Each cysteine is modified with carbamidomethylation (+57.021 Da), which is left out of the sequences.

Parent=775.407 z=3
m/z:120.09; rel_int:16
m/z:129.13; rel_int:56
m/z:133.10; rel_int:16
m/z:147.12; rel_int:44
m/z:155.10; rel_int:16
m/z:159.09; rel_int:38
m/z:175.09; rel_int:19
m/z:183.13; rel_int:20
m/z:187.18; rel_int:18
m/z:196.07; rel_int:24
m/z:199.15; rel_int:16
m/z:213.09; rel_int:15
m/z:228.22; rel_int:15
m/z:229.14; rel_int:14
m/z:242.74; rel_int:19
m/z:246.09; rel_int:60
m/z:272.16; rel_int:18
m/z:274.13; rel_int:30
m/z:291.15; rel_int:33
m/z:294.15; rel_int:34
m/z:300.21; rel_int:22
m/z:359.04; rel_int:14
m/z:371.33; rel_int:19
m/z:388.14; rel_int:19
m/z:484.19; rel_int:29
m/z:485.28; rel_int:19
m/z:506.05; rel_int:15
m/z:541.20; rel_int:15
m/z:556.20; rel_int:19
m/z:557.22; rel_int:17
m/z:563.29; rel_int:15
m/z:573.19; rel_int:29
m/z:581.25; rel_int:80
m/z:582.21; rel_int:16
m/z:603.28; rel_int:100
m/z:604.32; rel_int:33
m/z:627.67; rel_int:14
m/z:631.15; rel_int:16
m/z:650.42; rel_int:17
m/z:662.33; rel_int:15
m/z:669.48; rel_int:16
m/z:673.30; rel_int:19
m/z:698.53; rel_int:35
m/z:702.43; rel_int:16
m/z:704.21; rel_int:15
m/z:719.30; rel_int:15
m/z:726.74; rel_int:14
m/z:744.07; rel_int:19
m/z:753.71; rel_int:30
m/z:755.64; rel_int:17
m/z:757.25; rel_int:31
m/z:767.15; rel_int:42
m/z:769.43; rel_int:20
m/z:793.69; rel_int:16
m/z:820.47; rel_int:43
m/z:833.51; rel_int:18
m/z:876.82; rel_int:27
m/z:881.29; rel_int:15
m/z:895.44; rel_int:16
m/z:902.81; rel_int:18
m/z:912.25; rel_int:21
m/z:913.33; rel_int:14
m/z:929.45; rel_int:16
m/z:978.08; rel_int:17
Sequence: CLNNAIENPALNAVKVPPDFK
Certainty: near certain
Modified residues: only the fixed ones | Order not shown by the fragments: C1-L2, I6-E7, N8-K15, P17-D19
Peak assignments: 147.12 is y1+; 294.15 is y2+; 603.28 is y5+; 702.43 is y6+; 755.64 is y14++; 876.82 is y16++; 912.25 is y17++; 274.13 is b2+; 388.14 is b3+; 573.19 is b5+; 129.13 is y1-H2O+; 484.19 is b4-H2O+; 556.20 is b5-NH3+; 133.10 is a1+; 246.09 is a2+; 698.53 is y13++ or b13++; 929.45 is y8+ or b8+; 769.43 is precursor-H2O+++; 120.09 is imm. F; 604.32 is y5+ 13C

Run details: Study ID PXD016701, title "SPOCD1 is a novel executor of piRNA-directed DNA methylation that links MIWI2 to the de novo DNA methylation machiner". The sample under study is from Mus musculus. Experimental condition: material: foetal testis; time: embryonic day 16.5; genotype: wild type; treatment: benzonase; extract: anti-HA immunoprecipitation. The proteins underwent trypsin digestion. Acquisition details: instrument Orbitrap Fusion Lumos, fragmentation HCD. The fragment scans are low resolution (about ±0.5 m/z).